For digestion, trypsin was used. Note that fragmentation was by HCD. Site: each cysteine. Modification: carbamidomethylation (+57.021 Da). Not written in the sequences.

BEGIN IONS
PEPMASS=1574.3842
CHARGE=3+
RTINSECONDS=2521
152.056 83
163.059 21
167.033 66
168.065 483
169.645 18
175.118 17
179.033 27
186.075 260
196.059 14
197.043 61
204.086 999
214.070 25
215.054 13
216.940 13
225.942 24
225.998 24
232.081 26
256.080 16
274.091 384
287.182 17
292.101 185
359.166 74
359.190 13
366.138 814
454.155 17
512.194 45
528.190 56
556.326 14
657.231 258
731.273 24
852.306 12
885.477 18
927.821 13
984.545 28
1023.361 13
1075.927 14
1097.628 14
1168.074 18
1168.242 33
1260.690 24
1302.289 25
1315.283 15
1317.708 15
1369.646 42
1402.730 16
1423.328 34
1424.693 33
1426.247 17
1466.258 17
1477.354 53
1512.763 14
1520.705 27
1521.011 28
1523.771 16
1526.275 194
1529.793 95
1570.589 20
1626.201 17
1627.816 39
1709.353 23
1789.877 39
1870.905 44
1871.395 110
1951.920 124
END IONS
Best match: RSDSVILNVLYGPDAPTISPLNTSYR carrying about 1873 Da of N-glycan of unsettled composition (0.90)
Matched peaks: oxonium HexNAc (204.086), oxonium HexHexNAc (366.138), oxonium HexNAc-2H2O (168.065), oxonium NeuAc-H2O (274.091), oxonium HexNAc-H2O (186.075), oxonium HexHexNAcNeuAc (657.231), Y1^2 (1526.275), oxonium NeuAc (292.101), Y5^2+i (1871.395), b(14) (1529.793), b(3) (359.166), oxonium Hex2HexNAc (528.190), Y5^2 (1870.905), Y4^2 (1789.877), Y2^2 (1627.816), b(9) (984.545), b(11) (1260.690), b(8) (885.477), y(1) (175.118), b(12) (1317.708), b(14)-NH3 (1512.763), b(10) (1097.628)